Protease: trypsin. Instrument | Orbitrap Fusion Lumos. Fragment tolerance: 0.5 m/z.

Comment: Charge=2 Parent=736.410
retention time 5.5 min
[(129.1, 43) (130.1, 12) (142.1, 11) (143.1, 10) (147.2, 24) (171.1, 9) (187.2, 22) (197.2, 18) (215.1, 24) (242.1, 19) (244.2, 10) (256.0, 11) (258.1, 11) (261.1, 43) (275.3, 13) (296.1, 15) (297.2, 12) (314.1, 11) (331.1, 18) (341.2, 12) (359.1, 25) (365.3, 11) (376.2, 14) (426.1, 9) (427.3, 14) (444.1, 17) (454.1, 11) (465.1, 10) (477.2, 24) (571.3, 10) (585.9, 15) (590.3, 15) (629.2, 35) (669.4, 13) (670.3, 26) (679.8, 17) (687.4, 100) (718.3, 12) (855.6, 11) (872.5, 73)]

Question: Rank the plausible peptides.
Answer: LTSGLQGKPLTDNK
How sure: 99%
Alternatives: none close

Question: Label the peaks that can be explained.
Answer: 687.4 y6 | 872.5 y8 | 261.1 y2 | 129.1 y1-H2O | 629.2 y12^2 | 670.3 y6-NH3 | 359.1 b4 or y3-NH3 | 215.1 b2 | 477.2 y4 | 147.2 y1 | 187.2 a2 | 197.2 b2-H2O | 590.3 y5 | 585.9 y11^2 | 376.2 y3 | 669.4 y6-H2O | 341.2 b4-H2O

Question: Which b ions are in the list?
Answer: b2.

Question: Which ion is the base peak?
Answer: The ion at m/z 687.4 is y6, corresponding to the last 6 residues (PLTDNK), charge 1+.

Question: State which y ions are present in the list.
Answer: y1, y2, y3, y4, y5, y6, y8, y11 and y12.

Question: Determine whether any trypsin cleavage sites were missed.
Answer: None present.